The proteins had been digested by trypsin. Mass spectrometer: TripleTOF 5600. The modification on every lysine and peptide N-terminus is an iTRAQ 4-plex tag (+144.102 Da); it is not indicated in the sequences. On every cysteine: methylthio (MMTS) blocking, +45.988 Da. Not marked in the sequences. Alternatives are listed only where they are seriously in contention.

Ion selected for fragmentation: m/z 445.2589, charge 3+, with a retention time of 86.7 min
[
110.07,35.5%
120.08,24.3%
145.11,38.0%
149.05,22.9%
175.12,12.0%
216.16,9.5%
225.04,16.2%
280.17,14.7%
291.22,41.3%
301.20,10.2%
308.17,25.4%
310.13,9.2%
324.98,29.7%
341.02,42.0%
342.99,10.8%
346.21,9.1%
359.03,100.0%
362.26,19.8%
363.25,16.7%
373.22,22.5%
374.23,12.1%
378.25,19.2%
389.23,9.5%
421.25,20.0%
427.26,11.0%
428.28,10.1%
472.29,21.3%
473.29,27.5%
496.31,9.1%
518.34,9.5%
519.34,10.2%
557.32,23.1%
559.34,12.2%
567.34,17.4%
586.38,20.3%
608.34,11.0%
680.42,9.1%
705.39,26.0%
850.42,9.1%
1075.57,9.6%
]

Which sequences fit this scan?
  IMPAPIAAHLR - 90%

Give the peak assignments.
175.12 → y_1
567.34 → y_5
680.42 → y_6
473.29 → y_9++
389.23 → b_2
557.32 → b_4
110.07 → immonium H
145.11 → tag ion

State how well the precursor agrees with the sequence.
Theory gives m/z 445.2680; the error is then -20.5 ppm.